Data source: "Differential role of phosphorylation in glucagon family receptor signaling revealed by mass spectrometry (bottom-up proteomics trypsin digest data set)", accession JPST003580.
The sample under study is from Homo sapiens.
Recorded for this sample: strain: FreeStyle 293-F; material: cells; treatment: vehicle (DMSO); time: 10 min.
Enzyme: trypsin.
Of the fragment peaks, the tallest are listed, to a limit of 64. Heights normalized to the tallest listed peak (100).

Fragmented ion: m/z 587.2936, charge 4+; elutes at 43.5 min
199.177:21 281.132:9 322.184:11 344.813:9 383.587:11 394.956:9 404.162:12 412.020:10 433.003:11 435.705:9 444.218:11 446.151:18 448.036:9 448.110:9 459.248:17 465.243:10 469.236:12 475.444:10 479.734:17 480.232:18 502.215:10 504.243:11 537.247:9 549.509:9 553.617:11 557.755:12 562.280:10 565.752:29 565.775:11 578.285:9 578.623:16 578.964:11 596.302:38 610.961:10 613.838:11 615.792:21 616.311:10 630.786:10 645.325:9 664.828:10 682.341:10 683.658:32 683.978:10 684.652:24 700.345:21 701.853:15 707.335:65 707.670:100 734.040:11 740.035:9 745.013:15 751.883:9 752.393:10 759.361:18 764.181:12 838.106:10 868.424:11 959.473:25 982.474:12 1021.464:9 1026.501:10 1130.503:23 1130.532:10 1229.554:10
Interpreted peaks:
199.177,a2
322.184,y2
435.705,y6-NH3²⁺
444.218,y6²⁺
459.248,y3
465.243,b9-H2O²⁺
479.734,y7²⁺
480.232,y7²⁺ M+1
537.247,y8²⁺
565.752,y9²⁺
596.302,y4
616.311,y16³⁺
664.828,y11²⁺
683.658,y18³⁺
700.345,y12²⁺
707.335,y19³⁺
707.670,y19³⁺ M+1
759.361,y5
1130.503,y9
Candidates, best first:
1. IIASDDGFKAVVGDAQYHHFR 99%
Modifications: none
Molecular formula: C106H156N30O31
Explained intensity: 47%
From protein: Galectin-7 (LGALS7, P47929)
Position in protein: 91-111
Taxon: Homo sapiens
Cleavage: one end was not made by the enzyme
Residues whose order the peaks leave open: S4-D5, D6-K9, F20-R21